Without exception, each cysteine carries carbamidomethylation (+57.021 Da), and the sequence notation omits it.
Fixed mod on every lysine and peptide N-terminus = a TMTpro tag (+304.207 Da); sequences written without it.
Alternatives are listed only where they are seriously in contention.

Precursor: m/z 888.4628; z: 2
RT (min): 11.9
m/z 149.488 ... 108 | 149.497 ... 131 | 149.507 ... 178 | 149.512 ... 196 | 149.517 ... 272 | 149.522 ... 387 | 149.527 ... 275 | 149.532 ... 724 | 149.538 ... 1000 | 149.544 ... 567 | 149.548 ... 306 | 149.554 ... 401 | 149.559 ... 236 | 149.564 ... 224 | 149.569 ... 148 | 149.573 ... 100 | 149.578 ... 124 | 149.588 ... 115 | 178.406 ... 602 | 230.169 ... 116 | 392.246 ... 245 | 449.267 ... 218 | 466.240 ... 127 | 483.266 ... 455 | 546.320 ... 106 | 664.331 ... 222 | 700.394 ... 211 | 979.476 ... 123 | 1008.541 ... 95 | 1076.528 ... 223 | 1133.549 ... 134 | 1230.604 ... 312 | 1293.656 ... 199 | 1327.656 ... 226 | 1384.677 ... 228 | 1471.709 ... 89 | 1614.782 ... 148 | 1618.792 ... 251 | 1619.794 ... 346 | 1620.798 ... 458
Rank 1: SGPPGPPGGPGMPPGGR (0.99)
Elemental formula: C71[13C]7H123N21[15N]2O22S
Calculated mass: 1774.9109 Da
Matched intensity: 29%
Source protein: Far upstream element-binding protein 2 (KHSRP, Q92945)
Neutral mass: 1774.911 Da
Stretches of unproven order: P7-G9, P10-M12, P13-R17
Peaks accounted for:
483.266  y5
1230.604  y14
392.246  b1
1384.677  y16
1327.656  y15
1076.528  y12
664.331  y15 2+
449.267  b2
700.394  b5
1293.656  b12
1133.549  y13
466.240  y5-NH3
979.476  y11
546.320  b3
1008.541  b9

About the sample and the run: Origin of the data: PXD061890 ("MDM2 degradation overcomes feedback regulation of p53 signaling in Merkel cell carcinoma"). Species sampled: Homo sapiens. The sample was digested using trypsin. Tandem mass spectra were obtained on Orbitrap Fusion Lumos by means of HCD fragmentation.